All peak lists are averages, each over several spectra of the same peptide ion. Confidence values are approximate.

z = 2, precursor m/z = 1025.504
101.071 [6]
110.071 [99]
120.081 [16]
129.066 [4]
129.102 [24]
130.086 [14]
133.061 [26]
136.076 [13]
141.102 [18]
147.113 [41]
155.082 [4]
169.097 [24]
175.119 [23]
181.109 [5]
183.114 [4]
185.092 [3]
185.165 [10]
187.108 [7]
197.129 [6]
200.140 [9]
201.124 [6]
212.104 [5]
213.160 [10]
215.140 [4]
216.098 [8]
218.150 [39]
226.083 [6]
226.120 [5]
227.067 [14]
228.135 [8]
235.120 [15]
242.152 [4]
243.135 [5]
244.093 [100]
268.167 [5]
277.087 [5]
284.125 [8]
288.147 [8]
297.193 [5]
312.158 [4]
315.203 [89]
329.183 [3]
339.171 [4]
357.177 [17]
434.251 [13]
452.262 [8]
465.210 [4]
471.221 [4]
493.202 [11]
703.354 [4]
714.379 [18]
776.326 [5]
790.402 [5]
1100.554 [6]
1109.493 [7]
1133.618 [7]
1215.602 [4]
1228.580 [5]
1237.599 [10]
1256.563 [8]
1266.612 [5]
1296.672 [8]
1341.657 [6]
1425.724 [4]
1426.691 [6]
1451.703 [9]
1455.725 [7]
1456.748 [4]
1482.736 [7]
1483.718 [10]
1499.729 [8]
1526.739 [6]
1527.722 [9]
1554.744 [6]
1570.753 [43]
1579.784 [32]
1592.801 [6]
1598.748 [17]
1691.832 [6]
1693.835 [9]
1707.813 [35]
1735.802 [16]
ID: DQLNPGEYGLFLGTAHPAK with a sodium ion in place of a proton (+21.982 Da); the site is not settled [near certain]
From protein: Threonine synthase (thrC, P00934)
Annotation:
m/z 101.071: imm. Q
m/z 110.071: imm. H
m/z 120.081: imm. F
m/z 129.102: y1-H2O
m/z 130.086: y1-NH3
m/z 136.076: imm. Y
m/z 141.102: PA-CO internal
m/z 147.113: y1
m/z 155.082: PG internal
m/z 169.097: PA internal
m/z 200.140: y2-H2O
m/z 201.124: y2-NH3
m/z 212.104: NP internal
m/z 216.098: a2
m/z 218.150: y2
m/z 226.083: b2-H2O
m/z 227.067: b2-NH3
m/z 228.135: LN internal
m/z 235.120: HP internal
m/z 242.152: QL internal
m/z 244.093: b2
m/z 297.193: y3-H2O
m/z 315.203: y3
m/z 329.183: a3
m/z 339.171: b3-H2O
m/z 357.177: b3
m/z 434.251: y4-H2O
m/z 452.262: y4
m/z 471.221: b4
m/z 776.326: b7
m/z 790.402: y15++
m/z 1109.493: b10
m/z 1256.563: b11
m/z 1425.724: y13
m/z 1482.736: y14
m/z 1483.718: y14 isotope
m/z 1499.729: a14
m/z 1527.722: b14
m/z 1570.753: a15
m/z 1579.784: y15
m/z 1598.748: b15
m/z 1693.835: y16
m/z 1707.813: a16
m/z 1735.802: b16

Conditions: Species of origin: Escherichia coli. Dissociation method: HCD.